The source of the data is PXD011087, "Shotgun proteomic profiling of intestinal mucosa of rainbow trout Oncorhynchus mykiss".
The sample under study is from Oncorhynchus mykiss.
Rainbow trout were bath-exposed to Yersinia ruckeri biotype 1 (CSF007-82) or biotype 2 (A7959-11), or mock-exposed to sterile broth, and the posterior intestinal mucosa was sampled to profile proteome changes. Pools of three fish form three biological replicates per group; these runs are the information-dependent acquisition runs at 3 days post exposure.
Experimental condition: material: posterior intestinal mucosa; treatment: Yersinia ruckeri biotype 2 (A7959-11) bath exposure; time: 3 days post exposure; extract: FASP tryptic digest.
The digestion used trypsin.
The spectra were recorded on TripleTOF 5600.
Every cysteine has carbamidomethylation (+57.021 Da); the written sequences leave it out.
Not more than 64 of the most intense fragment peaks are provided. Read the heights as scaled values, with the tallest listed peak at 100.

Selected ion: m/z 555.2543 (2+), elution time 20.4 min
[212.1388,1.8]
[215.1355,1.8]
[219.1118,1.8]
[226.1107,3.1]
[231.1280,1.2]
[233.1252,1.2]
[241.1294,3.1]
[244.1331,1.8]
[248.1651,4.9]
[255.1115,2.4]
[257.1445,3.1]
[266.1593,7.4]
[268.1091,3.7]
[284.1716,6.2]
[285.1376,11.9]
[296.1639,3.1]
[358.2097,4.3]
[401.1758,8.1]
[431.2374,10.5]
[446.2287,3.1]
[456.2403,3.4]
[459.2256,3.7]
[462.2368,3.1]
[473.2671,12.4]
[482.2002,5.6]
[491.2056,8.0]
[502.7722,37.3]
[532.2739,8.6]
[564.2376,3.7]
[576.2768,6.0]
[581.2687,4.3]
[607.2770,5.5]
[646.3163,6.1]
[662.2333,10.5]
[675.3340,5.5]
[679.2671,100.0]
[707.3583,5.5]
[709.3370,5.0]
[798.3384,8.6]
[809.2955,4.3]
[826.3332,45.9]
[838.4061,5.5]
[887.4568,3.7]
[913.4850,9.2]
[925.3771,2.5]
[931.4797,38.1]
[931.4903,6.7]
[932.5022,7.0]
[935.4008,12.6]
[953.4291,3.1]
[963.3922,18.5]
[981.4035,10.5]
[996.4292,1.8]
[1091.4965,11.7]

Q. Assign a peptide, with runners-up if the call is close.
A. REDYDFHK 0.99

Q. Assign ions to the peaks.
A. 284.1716 (y2), 431.2374 (y3), 709.3370 (y5), 401.1758 (b3), 564.2376 (b4), 679.2671 (b5), 826.3332 (b6), 963.3922 (b7), 482.2002 (b7^2), 266.1593 (y2-18), 662.2333 (b5-17), 798.3384 (a6), 935.4008 (a7)

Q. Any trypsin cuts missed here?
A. Yes; the enzyme missed 1, after R1.